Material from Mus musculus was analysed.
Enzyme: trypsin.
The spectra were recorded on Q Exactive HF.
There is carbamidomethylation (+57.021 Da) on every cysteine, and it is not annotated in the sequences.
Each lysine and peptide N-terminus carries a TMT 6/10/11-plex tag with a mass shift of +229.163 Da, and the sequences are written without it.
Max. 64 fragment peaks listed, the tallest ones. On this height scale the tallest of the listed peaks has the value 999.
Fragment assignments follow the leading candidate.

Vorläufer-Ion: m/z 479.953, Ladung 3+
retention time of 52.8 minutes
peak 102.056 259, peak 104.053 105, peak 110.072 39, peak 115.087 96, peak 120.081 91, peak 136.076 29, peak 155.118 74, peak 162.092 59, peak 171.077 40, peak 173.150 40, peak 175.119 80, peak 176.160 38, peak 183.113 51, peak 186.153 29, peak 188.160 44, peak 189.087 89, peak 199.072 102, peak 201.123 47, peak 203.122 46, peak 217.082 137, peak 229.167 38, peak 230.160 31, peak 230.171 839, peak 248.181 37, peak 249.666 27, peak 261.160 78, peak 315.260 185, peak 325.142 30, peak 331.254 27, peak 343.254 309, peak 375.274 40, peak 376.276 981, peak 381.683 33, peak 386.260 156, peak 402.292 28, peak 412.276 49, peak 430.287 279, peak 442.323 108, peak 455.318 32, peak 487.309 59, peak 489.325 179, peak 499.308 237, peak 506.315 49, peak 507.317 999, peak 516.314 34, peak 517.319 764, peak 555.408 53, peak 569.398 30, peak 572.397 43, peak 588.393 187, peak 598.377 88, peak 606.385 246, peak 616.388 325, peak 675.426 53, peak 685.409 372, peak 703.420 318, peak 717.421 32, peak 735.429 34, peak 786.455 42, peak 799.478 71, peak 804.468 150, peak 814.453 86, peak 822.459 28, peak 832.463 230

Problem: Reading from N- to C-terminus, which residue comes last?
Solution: Lysine, K.

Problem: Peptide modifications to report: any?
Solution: No.

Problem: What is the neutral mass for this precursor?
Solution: Using (m/z − 1.00728) × 3, the mass is 1436.837 Da.

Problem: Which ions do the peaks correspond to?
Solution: y1+ +K (376.276), y2+ +M (507.317), y3+ +V (606.385), y4+ +E (735.429), y5+ +S (822.459), b1+ +I (343.254), b2+ +S (430.287), b3+ +S (517.319), b4+ +V (616.388), b5+ +S (703.420), b6+ +E (832.463), y4-H2O+ (717.421), b2-H2O+ (412.276), b3-H2O+ (499.308), b4-H2O+ (598.377), b5-H2O+ (685.409), b6-H2O+ (814.453), a1+ (315.260), a2+ (402.292), a3+ (489.325), a4+ (588.393), a5+ (675.426), a6+ (804.468), internal SE-CO (189.087), internal SE-H2O (199.072), internal SE (217.082), E immonium (102.056), M immonium (104.053), intact tag (230.171)

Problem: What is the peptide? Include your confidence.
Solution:
  ISSVSEVMK, probability 99%

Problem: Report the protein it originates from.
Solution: MICOS complex subunit Mic60 (Immt, Q8CAQ8), residues 111 to 119.